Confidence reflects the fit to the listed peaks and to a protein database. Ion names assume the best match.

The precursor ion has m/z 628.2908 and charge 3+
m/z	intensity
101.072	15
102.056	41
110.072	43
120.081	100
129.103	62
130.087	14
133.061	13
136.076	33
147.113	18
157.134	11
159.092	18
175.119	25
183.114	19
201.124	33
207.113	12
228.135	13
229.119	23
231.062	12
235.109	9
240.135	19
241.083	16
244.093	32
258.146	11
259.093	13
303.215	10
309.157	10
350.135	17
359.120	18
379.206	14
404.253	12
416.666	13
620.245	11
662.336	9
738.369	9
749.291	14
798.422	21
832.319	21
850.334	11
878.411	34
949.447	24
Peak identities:
147.113 → y1
404.253 → y3
662.336 → y5
878.411 → y7
949.447 → y8
229.119 → b2
129.103 → y1-H2O
130.087 → y1-NH3
258.146 → y2-H2O
201.124 → a2
350.135 → internal-YAD
359.120 → internal-DDQ
101.072 → immonium Q
102.056 → immonium E
136.076 → immonium Y
Possible identities:
#1 LDDQYADLASEEEKEK | 0.90
Formula: C79H123N19O34; Calculated mass: 1881.8480 Da; Mass error: +1.4 ppm; Matched intensity: 43%; Cleavages seen: 6 of 15; Precursor neutral mass: 1881.851 Da; Order not fixed by the main ion series: L1-D2, D3-L8, S10-E11, K14-E15

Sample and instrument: The sample is from Neurospora crassa. The sample: strain: FGSC 2489; genotype: wild type; medium: Vogel's salts, pre-grown on 2% sucrose; treatment: cellobiose; dose: 0.5%; time: 2 minute. Digest: trypsin. Recorded on Q Exactive.